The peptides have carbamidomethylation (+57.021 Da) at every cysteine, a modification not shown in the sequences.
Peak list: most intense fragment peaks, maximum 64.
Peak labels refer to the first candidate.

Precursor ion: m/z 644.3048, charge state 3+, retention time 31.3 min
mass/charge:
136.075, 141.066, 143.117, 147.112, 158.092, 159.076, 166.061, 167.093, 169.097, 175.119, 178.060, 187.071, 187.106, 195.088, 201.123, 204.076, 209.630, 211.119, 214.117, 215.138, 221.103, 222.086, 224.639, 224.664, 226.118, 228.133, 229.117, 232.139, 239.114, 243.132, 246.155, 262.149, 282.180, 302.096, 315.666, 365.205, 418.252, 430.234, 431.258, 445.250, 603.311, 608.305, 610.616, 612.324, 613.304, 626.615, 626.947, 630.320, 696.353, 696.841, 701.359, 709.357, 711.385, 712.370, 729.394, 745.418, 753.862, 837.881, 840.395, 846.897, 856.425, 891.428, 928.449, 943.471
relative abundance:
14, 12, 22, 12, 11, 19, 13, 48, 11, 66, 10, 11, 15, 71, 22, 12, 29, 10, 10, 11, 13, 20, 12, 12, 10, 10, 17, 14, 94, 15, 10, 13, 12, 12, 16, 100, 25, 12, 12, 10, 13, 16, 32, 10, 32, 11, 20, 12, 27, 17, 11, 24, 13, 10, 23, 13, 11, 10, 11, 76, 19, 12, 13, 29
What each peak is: [(175.12, "y1 +R"), (262.15, "y2 +S"), (418.25, "y3 +R"), (209.63, "y3(2+)"), (630.32, "y5 +PD"), (315.67, "y5(2+)"), (729.39, "y6 +V"), (365.21, "y6(2+)"), (603.31, "y10(2+)"), (696.35, "y12(2+) +GE"), (753.86, "y13(2+) +D"), (846.90, "y15(2+) +GE"), (610.62, "y16(3+) +H"), (239.11, "b2 +TH"), (158.09, "y1-17"), (612.32, "y5-18"), (613.30, "y5-17"), (711.39, "y6-18"), (712.37, "y6-17"), (928.45, "y8-17"), (837.88, "y15-18(2+)"), (221.10, "b2-18"), (211.12, "a2"), (159.08, "internal-GE-28"), (167.09, "internal-HG-28"), (187.07, "internal-GE"), (195.09, "internal-HG"), (215.14, "internal-IT"), (302.10, "internal-GED")]
What it could be:
* THGEDGEFITDVPDRSR (0.99)
Precursor error: +5.6 ppm; Cleavages seen: 10 of 16; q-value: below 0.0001; Protein match: 2-C-methyl-D-erythritol 4-phosphate cytidylyltransferase (ispD, A0ABY6I547); Residues: 157-173; Order not fixed by the main ion series: G3-E4, G6-E7, F8-D11, P13-D14

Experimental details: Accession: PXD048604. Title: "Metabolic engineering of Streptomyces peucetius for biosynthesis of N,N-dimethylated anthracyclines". Sample species: Streptomyces peucetius subsp. caesius. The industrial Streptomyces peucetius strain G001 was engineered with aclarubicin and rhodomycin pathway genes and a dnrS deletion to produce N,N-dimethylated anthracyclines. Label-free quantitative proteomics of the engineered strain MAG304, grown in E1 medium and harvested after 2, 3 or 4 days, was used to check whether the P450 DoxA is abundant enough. Protein cleavage by trypsin. The instrument was Q Exactive HF, and the fragmentation method was HCD.